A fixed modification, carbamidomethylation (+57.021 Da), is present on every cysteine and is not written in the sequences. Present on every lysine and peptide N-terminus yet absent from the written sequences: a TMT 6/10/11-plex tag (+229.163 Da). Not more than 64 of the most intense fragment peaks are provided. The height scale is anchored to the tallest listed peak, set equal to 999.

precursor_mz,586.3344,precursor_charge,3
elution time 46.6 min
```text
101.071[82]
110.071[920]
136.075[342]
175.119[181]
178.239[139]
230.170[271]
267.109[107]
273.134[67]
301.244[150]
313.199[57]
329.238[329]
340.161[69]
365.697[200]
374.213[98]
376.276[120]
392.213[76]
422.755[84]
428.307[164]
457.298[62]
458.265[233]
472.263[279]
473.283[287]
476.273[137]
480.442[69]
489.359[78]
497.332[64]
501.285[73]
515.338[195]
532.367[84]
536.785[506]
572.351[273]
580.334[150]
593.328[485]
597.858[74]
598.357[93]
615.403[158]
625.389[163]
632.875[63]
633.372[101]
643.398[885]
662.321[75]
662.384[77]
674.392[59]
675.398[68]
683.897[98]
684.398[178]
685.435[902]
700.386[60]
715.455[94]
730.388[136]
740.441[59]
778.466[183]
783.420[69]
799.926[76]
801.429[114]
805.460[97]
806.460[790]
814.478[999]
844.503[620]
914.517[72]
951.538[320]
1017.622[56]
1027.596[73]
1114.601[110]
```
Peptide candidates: {"VVSQYHELVVQAR": 0.99}
Molecular formula: C76[13C]4H130N21[15N]O22; Theoretical neutral mass: 1755.9835 Da; Error: -1.2 ppm; Share of listed intensity explained: 71%; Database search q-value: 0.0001; From protein: MICOS complex subunit MIC60 (IMMT, A0ABI7VZU1); Residues: 353-365
Peak assignments:
  101.071 immonium Q
  110.071 immonium H
  136.075 immonium Y
  175.119 y1
  230.170 whole tag
  267.109 int. HE
  301.244 a1
  329.238 b1
  374.213 y3
  428.307 b2
  472.263 b6^2+
  473.283 y4
  476.273 y8^2+
  497.332 b3-H2O
  515.338 b3
  536.785 b7^2+
  572.351 y5
  580.334 precursor-H2O^3+
  593.328 b8^2+
  615.403 a4
  625.389 b4-H2O
  643.398 b4
  685.435 y6
  778.466 a5
  806.460 b5
  814.478 y7
  951.538 y8
  1114.601 y9

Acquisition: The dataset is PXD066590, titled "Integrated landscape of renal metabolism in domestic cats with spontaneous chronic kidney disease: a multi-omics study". Sample organism: Felis catus. Sample details: material: kidney medulla. Digestion enzyme: trypsin. The peptides were measured on Orbitrap Fusion Lumos.